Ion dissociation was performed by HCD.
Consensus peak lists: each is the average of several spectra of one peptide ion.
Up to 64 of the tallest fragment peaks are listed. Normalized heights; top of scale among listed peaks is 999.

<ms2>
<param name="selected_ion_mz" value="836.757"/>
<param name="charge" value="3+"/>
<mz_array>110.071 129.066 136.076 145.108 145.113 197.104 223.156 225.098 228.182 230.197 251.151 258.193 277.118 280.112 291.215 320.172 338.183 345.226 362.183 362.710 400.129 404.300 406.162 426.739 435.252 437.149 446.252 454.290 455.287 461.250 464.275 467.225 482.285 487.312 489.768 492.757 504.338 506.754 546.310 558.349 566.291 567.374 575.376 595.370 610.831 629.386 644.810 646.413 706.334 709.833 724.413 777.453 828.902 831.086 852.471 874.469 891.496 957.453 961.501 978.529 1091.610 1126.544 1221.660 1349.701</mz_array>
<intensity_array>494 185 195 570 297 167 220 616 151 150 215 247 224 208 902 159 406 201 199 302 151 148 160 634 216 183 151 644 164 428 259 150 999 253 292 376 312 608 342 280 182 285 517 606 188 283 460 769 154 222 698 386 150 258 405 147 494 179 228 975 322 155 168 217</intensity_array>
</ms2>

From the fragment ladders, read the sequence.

With m/z 836.757 and charge 3+, the precursor has a neutral mass of 2507.249 Da.

The y series goes from the C-terminus, and its starting value is water plus a proton (19.018):
y1 291.215: +272.197 = K(+144.10)
y3 504.338: +213.123 = a mass that would fit G + R, or N + V
y4 575.376: +71.038 = A
y5 646.413: +71.037 = A
y6 777.453: +131.040 = M
y7 891.496: +114.043 = N
y8 978.529: +87.033 = S
y9 1091.610: +113.081 = L/I
y11 1349.701: +258.091 = possibly E + E
From the last y ion to the intact peptide (MH+): 1158.56 = a gap, not read here

b fragments, read from the N-terminus, starting with one proton (1.007):
b1 258.193: +257.186 = L/I with the terminal +144.10
b2 345.226: +87.033 = S
b3 482.285: +137.059 = H
b4 595.370: +113.085 = L/I
b5 724.413: +129.043 = E
b6 852.471: +128.058 = Q

The complement of y 1349.701 lies 307.09 from b 852.471: a gap, not read here

Sequence with mass gaps: [+144.1021]-LSHLEQ{307.09}{258.091}LSNMAA{213.123}K[+144.1021]. Read L as L or I.

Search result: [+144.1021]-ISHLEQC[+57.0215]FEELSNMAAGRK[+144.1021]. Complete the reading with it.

- C[+57.0215]F: calculated 307.099, observed 307.09
- EE: calculated 258.085, observed 258.091
- GR: calculated 213.123, observed 213.123
Whole peptide: calculated 2507.250 Da, measured 2507.249.

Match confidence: 0.99
Explained peaks:
291.22: y1
504.34: y3
575.38: y4
646.41: y5
777.45: y6
891.50: y7
446.25: y7(2+)
978.53: y8
489.77: y8(2+)
1091.61: y9
546.31: y9(2+)
610.83: y10(2+)
1349.70: y11
828.90: y13(2+)
957.45: y15(2+)
258.19: b1
345.23: b2
482.29: b3
595.37: b4
724.41: b5
362.71: b5(2+)
852.47: b6
426.74: b6(2+)
506.75: b7(2+)
644.81: b9(2+)
487.31: y3-NH3
558.35: y4-NH3
629.39: y5-NH3
874.47: y7-NH3
961.50: y8-NH3
464.28: b3-H2O
230.20: a1
454.29: a3
567.37: a4
831.09: precursor-NH3(3+)
129.07: int AG
197.10: int SH-CO
223.16: int HL-CO
225.10: int SH
251.15: int HL
277.12: int FE
320.17: int SHL-H2O
338.18: int SHL
406.16: int FEE
437.15: int C[+57.0215]FE
467.23: int SHLE
110.07: immonium H
145.11: tag ion
455.29: a3 13C